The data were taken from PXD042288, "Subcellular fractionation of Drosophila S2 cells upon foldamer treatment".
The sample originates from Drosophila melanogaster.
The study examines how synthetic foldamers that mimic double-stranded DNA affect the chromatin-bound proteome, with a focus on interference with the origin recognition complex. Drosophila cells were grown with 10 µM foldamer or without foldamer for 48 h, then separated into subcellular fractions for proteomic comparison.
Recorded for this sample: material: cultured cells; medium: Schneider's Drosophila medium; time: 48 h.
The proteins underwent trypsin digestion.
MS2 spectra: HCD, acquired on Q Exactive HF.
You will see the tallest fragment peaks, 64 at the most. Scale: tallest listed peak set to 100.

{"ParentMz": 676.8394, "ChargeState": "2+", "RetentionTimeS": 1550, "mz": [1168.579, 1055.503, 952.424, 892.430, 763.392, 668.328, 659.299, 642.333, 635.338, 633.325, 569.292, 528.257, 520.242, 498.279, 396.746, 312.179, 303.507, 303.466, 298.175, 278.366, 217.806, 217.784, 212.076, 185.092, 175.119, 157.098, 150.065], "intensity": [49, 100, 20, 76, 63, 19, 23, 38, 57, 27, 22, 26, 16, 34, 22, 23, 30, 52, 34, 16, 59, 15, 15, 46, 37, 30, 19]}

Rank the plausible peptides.
SPLYEQHSVHR, firm

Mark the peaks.
175.119: y1, 312.179: y2, 498.279: y4, 635.338: y5, 763.392: y6, 892.430: y7, 1055.503: y8, 528.257: y8^2, 1168.579: y9, 633.325: y10^2, 185.092: b2, 298.175: b3, 157.098: a2, 668.328: p-NH3^2

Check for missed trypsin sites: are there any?
None were missed.

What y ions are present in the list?
y1, y2, y4, y5, y6, y7, y8, y9 and y10.

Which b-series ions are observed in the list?
b2 and b3.